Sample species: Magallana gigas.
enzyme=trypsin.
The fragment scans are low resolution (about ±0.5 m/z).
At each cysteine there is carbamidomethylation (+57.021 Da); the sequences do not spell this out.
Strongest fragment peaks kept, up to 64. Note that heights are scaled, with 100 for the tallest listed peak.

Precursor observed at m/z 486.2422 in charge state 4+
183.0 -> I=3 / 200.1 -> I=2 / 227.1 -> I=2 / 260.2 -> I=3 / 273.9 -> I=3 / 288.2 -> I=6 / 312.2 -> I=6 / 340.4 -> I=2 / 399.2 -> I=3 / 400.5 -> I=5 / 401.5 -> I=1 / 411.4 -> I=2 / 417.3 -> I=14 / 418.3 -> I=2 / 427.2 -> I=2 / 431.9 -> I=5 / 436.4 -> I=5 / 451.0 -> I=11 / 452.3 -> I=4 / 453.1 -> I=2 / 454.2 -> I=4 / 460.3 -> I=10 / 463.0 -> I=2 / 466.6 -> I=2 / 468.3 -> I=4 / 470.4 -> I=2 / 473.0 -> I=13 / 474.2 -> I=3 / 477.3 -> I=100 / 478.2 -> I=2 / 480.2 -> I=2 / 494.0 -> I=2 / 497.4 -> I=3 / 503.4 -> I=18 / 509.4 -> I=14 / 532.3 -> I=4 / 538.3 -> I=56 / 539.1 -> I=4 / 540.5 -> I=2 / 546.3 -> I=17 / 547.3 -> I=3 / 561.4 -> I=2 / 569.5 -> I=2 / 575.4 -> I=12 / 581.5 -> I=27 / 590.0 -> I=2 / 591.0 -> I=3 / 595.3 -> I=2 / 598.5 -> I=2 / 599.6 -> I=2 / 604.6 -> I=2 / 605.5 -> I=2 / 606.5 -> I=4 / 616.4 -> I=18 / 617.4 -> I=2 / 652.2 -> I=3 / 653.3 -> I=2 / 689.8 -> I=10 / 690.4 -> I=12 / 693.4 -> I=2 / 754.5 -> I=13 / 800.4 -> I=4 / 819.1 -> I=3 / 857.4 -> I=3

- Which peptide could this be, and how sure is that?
    EAESAVFHHQLFEELR, probability 0.99

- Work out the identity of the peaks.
  538.3 y13(3+), 581.5 y14(3+), 616.4 b11-H2O(2+), 546.3 y4, 509.4 y12(3+) or b13(3+), 417.3 y3 or b4, 754.5 b13-H2O(2+) or y12-H2O(2+), 460.3 a5 or b12-H2O(3+), 689.8 b12-H2O(2+), 312.2 b3-H2O, 288.2 y2, 436.4 b8(2+), 183.0 b2-H2O, 547.3 y4 M+1, 273.9 y4(2+)

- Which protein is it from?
  Pyruvate kinase (A0A8W8NSF6), residues 535 to 550; it is shared, with other genes numbering 5.